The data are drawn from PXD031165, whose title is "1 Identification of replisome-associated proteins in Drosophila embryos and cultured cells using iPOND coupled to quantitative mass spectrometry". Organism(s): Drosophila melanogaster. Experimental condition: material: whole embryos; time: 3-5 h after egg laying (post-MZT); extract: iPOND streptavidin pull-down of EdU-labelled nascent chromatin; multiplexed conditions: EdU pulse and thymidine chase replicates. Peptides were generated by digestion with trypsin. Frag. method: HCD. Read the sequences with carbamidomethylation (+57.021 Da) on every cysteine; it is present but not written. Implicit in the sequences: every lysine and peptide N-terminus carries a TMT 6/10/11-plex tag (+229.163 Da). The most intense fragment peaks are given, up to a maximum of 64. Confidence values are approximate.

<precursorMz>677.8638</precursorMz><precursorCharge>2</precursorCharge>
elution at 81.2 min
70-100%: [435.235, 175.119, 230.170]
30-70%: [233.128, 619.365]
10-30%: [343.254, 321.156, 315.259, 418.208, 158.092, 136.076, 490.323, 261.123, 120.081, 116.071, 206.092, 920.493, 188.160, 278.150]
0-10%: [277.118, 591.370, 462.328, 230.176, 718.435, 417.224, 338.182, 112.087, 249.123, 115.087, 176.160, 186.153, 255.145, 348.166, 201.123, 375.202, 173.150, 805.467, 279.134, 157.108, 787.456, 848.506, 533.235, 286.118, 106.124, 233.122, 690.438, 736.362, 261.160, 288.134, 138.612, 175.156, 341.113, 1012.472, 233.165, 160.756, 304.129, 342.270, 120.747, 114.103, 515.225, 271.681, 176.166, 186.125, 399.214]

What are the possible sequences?
LFEVSDPYR - 99%

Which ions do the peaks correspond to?
y3+ 435.235
y1+ 175.119
cleaved tag 230.170
internal-PY-CO 233.128
b3+ 619.365
b1+ 343.254
y2-NH3+ 321.156
a1+ 315.259
y3-NH3+ 418.208
y1-NH3+ 158.092
imm(Y) 136.076
b2+ 490.323
internal-PY 261.123
imm(F) 120.081
b6+ 920.493
internal-FE 277.118
a3+ 591.370
a2+ 462.328
b4+ 718.435
y3-H2O+ 417.224
y2+ 338.182
imm(R-NH3) 112.087
internal-FE-CO 249.123
b5+ 805.467
y1-H2O+ 157.108
b5-H2O+ 787.456
y4-NH3+ 533.235
a4+ 690.438
y6+ 736.362
y8+ 1012.472

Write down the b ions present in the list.
b1, b2, b3, b4, b5 and b6.

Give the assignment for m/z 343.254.
m/z 343.254, ion b1+, the first residue (L), charge 1+.